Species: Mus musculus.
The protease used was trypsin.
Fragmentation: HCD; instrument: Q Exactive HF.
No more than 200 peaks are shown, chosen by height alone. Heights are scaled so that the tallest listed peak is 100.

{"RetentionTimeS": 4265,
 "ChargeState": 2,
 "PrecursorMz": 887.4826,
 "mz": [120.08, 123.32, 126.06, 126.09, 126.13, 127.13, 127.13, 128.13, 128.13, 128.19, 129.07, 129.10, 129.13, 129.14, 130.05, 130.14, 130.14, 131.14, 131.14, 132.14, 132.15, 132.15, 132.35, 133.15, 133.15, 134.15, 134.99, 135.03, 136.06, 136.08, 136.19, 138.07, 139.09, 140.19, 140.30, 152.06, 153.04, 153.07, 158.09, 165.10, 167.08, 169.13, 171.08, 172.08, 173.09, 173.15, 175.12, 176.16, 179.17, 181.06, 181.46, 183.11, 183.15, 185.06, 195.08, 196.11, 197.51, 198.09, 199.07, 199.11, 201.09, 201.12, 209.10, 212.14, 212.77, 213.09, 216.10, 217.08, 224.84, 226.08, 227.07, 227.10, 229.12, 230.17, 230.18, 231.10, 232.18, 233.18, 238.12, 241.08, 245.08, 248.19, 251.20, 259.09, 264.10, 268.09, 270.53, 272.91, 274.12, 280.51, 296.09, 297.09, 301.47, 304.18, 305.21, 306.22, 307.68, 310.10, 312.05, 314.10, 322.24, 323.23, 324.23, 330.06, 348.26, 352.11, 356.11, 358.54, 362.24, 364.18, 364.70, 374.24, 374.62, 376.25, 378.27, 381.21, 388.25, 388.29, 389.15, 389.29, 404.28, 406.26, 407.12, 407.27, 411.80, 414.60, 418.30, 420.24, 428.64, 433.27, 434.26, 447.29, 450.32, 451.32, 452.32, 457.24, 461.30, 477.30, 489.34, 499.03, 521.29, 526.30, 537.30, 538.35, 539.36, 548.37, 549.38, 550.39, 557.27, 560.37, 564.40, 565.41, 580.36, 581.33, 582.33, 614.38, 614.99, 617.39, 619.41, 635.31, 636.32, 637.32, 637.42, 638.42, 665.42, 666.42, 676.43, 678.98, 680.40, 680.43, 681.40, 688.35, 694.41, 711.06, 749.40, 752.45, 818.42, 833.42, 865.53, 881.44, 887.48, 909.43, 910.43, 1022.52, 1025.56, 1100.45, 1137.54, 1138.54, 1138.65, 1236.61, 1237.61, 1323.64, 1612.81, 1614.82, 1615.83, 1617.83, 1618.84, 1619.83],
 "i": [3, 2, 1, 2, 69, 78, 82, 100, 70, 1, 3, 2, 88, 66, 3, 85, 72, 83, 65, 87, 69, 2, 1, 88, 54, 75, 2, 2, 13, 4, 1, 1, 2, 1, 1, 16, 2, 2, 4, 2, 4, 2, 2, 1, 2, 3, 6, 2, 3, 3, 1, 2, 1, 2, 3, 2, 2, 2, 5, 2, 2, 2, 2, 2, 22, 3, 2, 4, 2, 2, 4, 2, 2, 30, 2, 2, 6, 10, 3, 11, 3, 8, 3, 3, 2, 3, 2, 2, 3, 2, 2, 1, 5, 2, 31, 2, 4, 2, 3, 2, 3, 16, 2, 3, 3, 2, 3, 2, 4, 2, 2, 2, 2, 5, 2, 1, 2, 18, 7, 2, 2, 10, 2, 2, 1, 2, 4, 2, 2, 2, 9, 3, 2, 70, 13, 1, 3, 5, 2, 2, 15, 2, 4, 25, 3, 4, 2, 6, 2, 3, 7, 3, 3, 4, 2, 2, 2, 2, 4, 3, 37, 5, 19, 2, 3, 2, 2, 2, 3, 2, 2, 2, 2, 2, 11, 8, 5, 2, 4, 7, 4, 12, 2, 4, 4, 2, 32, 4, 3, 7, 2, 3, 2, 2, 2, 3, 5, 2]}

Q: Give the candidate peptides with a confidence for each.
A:
1. [+304.2071]-TDDLC[+57.0215]LDVSK[+304.2071] (firm, 99%)

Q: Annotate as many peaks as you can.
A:
mz,ion
126.13,reporter ion
127.13,reporter ion
127.13,reporter ion
128.13,reporter ion
128.13,reporter ion
129.13,reporter ion
129.14,reporter ion
130.14,reporter ion
130.14,reporter ion
131.14,reporter ion
131.14,reporter ion
132.14,reporter ion
132.15,reporter ion
132.15,reporter ion
133.15,reporter ion
133.15,reporter ion
134.15,reporter ion
305.21,whole tag
306.22,whole tag iso1
378.27,a1+
389.15,DLC[+57.0215] internal
406.26,b1+
407.27,b1+ iso1
433.27,y5++
451.32,y1+
452.32,y1+ iso1
521.29,b2+
538.35,y2+
539.36,y2+ iso1
619.41,y3-H2O+
636.32,b3+
637.32,b3+ iso1
637.42,y3+
638.42,y3+ iso1
749.40,b4+
752.45,y4+
865.53,y5+
881.44,a5+
887.48,precursor++
909.43,b5+
910.43,b5+ iso1
1022.52,b6+
1025.56,y6+
1137.54,b7+
1138.54,b7+ iso1
1138.65,y7+
1236.61,b8+
1237.61,b8+ iso1
1323.64,b9+

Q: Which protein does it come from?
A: Polypeptide N-acetylgalactosaminyltransferase 1 (Galnt1, O08912), residues 478 to 487.